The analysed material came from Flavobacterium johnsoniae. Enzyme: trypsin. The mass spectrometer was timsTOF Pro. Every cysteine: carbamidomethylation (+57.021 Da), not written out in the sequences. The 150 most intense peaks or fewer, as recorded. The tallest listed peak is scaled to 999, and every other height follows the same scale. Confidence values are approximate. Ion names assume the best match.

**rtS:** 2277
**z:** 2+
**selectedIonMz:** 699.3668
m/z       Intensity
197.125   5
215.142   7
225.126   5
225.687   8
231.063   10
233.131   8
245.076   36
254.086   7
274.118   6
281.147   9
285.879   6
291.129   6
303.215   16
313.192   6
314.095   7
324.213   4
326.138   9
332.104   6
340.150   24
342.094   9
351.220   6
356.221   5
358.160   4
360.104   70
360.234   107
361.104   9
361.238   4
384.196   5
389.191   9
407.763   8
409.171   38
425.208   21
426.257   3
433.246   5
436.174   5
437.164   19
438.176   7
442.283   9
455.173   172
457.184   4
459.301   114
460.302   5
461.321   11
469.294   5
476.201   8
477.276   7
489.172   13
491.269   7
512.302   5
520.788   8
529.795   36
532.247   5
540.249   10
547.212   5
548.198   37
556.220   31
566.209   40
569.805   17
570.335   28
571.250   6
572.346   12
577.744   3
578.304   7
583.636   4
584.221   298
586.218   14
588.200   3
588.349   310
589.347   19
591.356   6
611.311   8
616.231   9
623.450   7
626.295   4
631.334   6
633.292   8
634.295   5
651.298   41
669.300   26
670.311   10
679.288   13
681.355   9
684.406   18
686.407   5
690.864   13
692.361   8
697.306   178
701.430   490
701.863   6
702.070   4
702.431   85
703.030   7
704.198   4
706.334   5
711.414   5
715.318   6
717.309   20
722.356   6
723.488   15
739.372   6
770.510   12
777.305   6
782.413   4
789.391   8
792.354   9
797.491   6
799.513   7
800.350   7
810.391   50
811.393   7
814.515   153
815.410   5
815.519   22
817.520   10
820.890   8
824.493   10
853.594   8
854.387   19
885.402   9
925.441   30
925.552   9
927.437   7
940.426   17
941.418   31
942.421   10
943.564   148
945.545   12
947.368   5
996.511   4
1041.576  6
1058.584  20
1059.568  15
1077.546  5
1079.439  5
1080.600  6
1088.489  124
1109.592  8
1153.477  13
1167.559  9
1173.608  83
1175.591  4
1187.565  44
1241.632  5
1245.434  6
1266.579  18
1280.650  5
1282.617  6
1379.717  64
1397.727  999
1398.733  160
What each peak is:
- y2, 303.22
- y3, 360.23
- y4, 459.30
- y5, 588.35
- y6, 701.43
- y6++, 351.22
- y7, 814.52
- y7++, 407.76
- y8, 943.56
- y9, 1058.58
- y9++, 529.80
- y10, 1173.61
- b2, 225.13
- b3, 340.15
- b4, 455.17
- b5, 584.22
- b6, 697.31
- b7, 810.39
- y4-NH3, 442.28
- y5-H2O, 570.34
- y6-NH3, 684.41
- y7-NH3, 797.49
- y8-H2O, 925.55
- y9-NH3, 1041.58
- y9-H2O++, 520.79
- y10-H2O++, 578.30
- b4-H2O, 437.16
- b5-H2O, 566.21
- b6-H2O, 679.29
- a2, 197.13
- precursor-NH3++, 690.86
- precursor, 1397.73
- int(DD), 231.06
- int(DE), 245.08
- int(DDE-H2O), 342.09
- int(EII), 356.22
- int(DEI), 358.16
- int(DDE), 360.10
- int(DDE) M+1, 361.10
- y3 M+1, 361.24
- y4 M+1, 460.30
- y5 M+1, 589.35
- y6 M+1, 702.43
- b7 M+1, 811.39
- y7 M+1, 815.52
- precursor M+1, 1398.73
Peptide call: (pyro)-QIDDEIIEVGKR
Certainty: 0.99
Modified residues: cyclisation to pyroglutamate on the N-terminus
Calculated mass: 1396.7198 Da
Precursor error: -0.5 ppm
Backbone bonds with an ion: 9 of 11
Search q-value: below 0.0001
Protein match: Ribonuclease Y (rny, A5FNQ7)
Measured neutral mass: 1396.719 Da